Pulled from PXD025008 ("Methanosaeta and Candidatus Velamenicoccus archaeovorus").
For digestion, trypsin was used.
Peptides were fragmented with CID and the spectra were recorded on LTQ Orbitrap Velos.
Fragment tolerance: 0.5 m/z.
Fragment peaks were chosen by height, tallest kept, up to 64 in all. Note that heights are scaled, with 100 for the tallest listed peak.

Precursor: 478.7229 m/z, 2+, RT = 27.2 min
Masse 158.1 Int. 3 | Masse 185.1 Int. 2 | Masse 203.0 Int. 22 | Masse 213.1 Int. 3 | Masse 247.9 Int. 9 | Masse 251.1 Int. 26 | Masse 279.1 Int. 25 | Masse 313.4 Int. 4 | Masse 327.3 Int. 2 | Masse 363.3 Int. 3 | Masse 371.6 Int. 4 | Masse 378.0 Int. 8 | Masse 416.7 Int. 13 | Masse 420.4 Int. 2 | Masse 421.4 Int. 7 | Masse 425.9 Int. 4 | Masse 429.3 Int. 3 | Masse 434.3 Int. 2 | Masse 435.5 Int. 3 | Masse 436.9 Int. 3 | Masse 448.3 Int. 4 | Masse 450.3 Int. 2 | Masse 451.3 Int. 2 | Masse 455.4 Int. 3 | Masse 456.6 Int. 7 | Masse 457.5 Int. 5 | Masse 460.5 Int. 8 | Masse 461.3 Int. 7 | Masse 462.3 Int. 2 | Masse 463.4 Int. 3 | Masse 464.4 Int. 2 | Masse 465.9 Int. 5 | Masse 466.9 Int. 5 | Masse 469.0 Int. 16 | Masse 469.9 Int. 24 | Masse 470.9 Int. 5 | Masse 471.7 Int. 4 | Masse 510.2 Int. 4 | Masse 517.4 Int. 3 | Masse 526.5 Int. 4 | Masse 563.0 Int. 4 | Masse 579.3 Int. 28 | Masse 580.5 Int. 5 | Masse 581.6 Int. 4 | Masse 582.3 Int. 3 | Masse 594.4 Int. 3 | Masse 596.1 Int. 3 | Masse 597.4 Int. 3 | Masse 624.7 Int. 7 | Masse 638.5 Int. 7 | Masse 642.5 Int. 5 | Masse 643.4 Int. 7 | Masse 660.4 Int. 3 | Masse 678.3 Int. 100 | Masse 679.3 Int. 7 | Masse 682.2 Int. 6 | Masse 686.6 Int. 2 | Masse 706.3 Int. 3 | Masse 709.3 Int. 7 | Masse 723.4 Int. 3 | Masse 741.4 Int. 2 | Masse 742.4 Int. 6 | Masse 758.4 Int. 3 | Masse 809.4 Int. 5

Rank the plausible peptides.
FMVTDDTK, confident

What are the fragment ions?
363.3: y3
579.3: y5
678.3: y6
809.4: y7
279.1: b2
709.3: b6
251.1: a2
469.9: p-18^2
679.3: y6 isotope

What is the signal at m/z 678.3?
The identity of the m/z 678.3 peak is y6: the last 6 residues (VTDDTK), charge 1+.